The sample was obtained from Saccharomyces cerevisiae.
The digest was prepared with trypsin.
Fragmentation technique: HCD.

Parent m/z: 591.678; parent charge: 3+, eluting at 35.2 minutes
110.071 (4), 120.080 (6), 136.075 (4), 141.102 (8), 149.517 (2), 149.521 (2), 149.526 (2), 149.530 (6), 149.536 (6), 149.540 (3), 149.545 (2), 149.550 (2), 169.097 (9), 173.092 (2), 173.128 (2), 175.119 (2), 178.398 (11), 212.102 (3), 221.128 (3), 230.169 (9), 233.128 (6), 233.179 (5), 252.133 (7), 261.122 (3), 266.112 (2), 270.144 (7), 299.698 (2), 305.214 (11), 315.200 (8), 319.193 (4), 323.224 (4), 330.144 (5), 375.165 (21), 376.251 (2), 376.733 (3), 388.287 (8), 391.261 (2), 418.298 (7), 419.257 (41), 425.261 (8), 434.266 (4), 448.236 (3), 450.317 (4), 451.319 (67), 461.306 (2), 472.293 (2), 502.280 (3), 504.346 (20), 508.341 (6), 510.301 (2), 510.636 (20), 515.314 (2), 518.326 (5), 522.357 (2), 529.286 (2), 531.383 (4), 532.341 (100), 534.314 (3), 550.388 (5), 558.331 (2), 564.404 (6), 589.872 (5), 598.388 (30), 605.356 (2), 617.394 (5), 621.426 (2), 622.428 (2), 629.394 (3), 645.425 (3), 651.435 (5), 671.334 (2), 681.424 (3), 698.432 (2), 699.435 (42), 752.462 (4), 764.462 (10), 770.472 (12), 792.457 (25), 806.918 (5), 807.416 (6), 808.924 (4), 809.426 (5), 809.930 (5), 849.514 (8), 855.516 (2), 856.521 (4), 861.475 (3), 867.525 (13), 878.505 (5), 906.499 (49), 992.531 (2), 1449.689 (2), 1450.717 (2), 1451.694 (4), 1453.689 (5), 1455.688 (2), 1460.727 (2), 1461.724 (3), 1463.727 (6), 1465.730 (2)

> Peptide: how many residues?
Its length is 10 residues.

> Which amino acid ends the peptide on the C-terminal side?
K = lysine.

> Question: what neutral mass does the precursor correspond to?
By the relation M = (m/z − 1.00728) × 3, M is 1772.012 Da.

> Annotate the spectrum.
120.080 imm F; 136.075 imm Y; 141.102 internal PA-CO; 169.097 internal PA; 173.092 internal AT; 212.102 internal NP; 233.128 internal PY-CO; 252.133 internal PAT-H2O; 261.122 internal PY; 270.144 internal PAT; 299.698 y_2^2; 305.214 intact tag; 375.165 internal PYN; 376.733 y_4-H2O^2; 391.261 a_1; 419.257 b_1; 425.261 y_5-H2O^2; 434.266 y_5^2; 451.319 y_1; 504.346 a_2; 515.314 b_2-NH3; 532.341 b_2; 598.388 y_2; 629.394 b_3; 681.424 y_3-H2O; 699.435 y_3; 752.462 y_4-H2O; 764.462 a_4; 770.472 y_4; 792.457 b_4; 849.514 y_5-H2O; 867.525 y_5; 878.505 a_5; 906.499 b_5

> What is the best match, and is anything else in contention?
{"[+304.2071]-NIPYNPATFK[+304.2071]": "confident"}

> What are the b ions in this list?
b1, b2, b3, b4 and b5.

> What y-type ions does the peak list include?
y1, y2, y3, y4 and y5.

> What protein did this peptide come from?
Altered inheritance of mitochondria protein 4 (AIM4, P38305), residues 95 to 104.